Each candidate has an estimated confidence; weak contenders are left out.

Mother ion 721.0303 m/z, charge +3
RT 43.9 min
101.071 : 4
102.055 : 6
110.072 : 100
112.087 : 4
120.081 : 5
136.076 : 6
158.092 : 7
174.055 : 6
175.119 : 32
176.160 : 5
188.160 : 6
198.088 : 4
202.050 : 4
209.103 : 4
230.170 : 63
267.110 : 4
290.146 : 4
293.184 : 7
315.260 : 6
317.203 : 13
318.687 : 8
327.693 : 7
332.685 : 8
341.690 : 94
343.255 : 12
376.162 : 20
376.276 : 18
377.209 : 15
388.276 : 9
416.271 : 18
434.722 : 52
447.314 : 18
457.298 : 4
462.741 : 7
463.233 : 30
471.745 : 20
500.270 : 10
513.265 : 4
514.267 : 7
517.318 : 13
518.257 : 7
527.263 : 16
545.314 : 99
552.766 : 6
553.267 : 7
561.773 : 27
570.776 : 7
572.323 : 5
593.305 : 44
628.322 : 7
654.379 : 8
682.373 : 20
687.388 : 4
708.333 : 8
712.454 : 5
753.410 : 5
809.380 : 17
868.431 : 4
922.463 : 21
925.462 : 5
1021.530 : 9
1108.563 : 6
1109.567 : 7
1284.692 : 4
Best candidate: (tmt)-SVEHADGQSVLTDSLW(diox)R
Assignment confidence: 90%
Elemental formula: C89[13C]4H146N25[15N]O33
Bonds covered: 14 of 16
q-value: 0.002
Neutral mass: 2160.069 Da
Assigned peaks:
imm. Q	101.071
imm. E	102.055
imm. H	110.072
imm. R-NH3	112.087
y(1)-NH3	158.092
y(1)	175.119
internal HA	209.103
tag ion	230.170
internal EH	267.110
b(1)	317.203
b(4)-H2O 2+	332.685
b(4) 2+	341.690
y(2)-NH3	376.162
b(5) 2+	377.209
a(2)	388.276
b(2)	416.271
b(6) 2+	434.722
b(7) 2+	463.233
a(3)	517.318
b(8)-H2O 2+	518.257
b(8) 2+	527.263
b(3)	545.314
b(9)-H2O 2+	561.773
b(9) 2+	570.776
y(4)	593.305
a(4)	654.379
b(4)	682.373
y(5)	708.333
b(5)	753.410
y(6)	809.380
b(6)	868.431
y(7)	922.463
b(7)	925.462
y(8)	1021.530
y(9)	1108.563
y(9) M+1	1109.567

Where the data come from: The sample was taken from Mus musculus. Peptides were generated by digestion with trypsin. Fragment spectra were generated by HCD and measured on Q Exactive.